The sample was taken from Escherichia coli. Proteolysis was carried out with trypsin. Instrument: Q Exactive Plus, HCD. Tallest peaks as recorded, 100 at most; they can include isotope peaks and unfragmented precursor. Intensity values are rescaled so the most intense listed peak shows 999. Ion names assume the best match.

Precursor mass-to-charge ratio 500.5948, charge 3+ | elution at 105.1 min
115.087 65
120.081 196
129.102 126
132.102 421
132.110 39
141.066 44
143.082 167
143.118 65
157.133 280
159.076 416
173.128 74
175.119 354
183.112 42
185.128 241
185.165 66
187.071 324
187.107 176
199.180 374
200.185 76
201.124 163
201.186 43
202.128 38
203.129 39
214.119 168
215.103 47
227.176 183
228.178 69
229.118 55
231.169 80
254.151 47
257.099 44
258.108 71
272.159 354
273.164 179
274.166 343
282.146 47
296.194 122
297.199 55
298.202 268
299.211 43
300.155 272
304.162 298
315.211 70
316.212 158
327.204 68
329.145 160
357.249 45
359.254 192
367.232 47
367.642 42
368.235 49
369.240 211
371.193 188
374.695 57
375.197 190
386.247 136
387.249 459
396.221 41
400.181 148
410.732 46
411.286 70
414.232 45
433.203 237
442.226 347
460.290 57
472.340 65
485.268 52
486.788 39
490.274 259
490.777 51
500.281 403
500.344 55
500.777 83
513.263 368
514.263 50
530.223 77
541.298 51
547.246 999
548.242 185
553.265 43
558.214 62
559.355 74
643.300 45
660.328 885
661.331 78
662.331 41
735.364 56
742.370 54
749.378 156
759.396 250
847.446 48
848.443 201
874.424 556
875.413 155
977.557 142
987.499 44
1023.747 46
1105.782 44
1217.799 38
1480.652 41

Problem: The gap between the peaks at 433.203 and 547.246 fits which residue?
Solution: Peak-to-peak difference 114.043; matches asparagine (N), residue mass 114.043.

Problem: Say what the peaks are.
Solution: 175.119 is y1 +R | 304.162 is y2 +E | 433.203 is y3 +E | 547.246 is y4 +N | 660.328 is y5 +L | 759.396 is y6 +V | 874.424 is y7 +D | 987.499 is y8 +I | 187.071 is b2 +DA | 300.155 is b3 +I | 371.193 is b4 +A | 442.226 is b5 +A | 513.263 is b6 +A | 530.223 is y4-NH3 | 643.300 is y5-NH3 | 742.370 is y6-NH3 | 282.146 is b3-H2O | 159.076 is a2 | 272.159 is a3 | 414.232 is a5 | 485.268 is a6 | 115.087 is int(AA-CO) | 143.082 is int(AA) | 157.133 is int(AI-CO) | 185.128 is int(AI) | 187.107 is int(DV-CO) | 201.124 is int(ID-CO) | 214.119 is int(AAA) | 215.103 is int(DV) | 229.118 is int(ID) | 327.204 is int(VLN) | 202.128 is int(ID-CO) iso1 | 514.263 is b6 iso1 | 661.331 is y5 iso1 | 662.331 is y5 iso2

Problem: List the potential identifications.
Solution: DAIAAAIDVLNEER, 99%

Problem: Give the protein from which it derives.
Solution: Threonylcarbamoyl-AMP synthase (tsaC, Q8X8F8), residues 8 to 21.

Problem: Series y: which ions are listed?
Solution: y1, y2, y3, y4, y5, y6, y7 and y8.

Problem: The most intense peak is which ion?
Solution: The peak at m/z 547.246 is y4: the last 4 residues (NEER), charge 1+.

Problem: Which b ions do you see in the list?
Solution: b2, b3, b4, b5 and b6.